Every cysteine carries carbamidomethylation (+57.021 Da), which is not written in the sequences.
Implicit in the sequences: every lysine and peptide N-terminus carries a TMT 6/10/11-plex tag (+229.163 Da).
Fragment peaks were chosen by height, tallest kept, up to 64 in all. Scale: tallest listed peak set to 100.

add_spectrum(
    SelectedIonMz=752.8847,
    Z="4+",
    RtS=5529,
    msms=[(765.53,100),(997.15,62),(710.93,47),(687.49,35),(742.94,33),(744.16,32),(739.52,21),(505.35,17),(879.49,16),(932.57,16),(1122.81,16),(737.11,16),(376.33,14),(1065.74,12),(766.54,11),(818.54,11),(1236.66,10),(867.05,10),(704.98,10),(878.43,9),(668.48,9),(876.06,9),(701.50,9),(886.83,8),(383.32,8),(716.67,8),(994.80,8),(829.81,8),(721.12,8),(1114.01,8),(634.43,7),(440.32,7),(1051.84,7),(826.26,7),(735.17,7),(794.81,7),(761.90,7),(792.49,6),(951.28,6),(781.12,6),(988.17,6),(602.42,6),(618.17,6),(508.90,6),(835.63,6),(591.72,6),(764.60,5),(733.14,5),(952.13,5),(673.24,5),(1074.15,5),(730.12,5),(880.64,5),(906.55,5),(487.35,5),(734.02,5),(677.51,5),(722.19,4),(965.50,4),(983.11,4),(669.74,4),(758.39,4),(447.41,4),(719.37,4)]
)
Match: TVGFGTNNSEHITYLEHNPYEK, 99%
PTMs: only the fixed ones
Formula: C129[13C]8H204N32[15N]2O42
Calculated monoisotopic mass: 3007.5081 Da
Error: +0.5 ppm
Bonds covered: 14 of 21
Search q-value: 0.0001
Organism: Homo sapiens
Residues the ladder does not order: T1-F4, G5-T6, N8-E10, T13-Y14
Identified fragments:
mz,ion
376.33,y1
505.35,y2
668.48,y3
765.53,y4
383.32,y4^2+
879.49,y5
440.32,y5^2+
508.90,y6^2+
761.90,y10^2+
818.54,y11^2+
886.83,y12^2+
634.43,b4
792.49,b6
906.55,b7
1236.66,b10
687.49,b11^2+
876.06,b14^2+
932.57,b15^2+
997.15,b16^2+
1065.74,b17^2+
710.93,b17^3+
1122.81,b18^2+
867.05,b14-H2O^2+
766.54,y4 isotope
880.64,y5 isotope

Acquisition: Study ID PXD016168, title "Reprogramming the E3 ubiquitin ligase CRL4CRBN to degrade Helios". Source species: Homo sapiens. Sample details: run type: fraction series; strain: Jurkat; material: cells; health: T-cell acute lymphoblastic leukemia cell line; time: 4 hours; tmt channels: vehicle (DMSO) x3, ALV1 1 µM, ALV2 1 µM; fraction: 10. Digestion: trypsin. Spectra were recorded on Orbitrap Fusion Lumos using CID fragmentation. Expect fragment mass errors of up to 0.5 m/z.